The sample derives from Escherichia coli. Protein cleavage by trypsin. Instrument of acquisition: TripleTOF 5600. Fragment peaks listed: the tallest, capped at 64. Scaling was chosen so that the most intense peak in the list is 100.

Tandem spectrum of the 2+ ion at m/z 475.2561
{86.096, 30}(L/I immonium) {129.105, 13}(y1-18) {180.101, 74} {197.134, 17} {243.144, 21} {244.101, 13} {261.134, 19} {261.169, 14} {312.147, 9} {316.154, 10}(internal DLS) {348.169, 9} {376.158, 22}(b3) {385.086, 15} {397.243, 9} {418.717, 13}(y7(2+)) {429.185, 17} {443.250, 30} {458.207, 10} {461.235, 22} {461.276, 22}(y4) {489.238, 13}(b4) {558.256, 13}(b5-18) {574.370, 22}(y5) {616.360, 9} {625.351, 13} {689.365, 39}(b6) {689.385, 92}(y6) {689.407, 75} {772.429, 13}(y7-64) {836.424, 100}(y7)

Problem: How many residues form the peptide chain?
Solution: 8 residues.

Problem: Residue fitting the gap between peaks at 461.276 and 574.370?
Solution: Difference 113.094, in line with leucine or isoleucine (L/I) (residue mass 113.084).

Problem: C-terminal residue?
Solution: Lysine (K)

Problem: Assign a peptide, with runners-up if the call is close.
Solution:
1. LM(ox)DLSINK (very strong, 99%)

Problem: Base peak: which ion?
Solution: Ion y7 is the peak at m/z 836.424: the last 7 residues (MDLSINK), charge 1+.

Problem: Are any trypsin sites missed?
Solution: No site was missed.

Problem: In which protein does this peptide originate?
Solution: Glutamate decarboxylase alpha (gadA, P58228), residues 75 to 82; number of other genes with the same peptide: 1.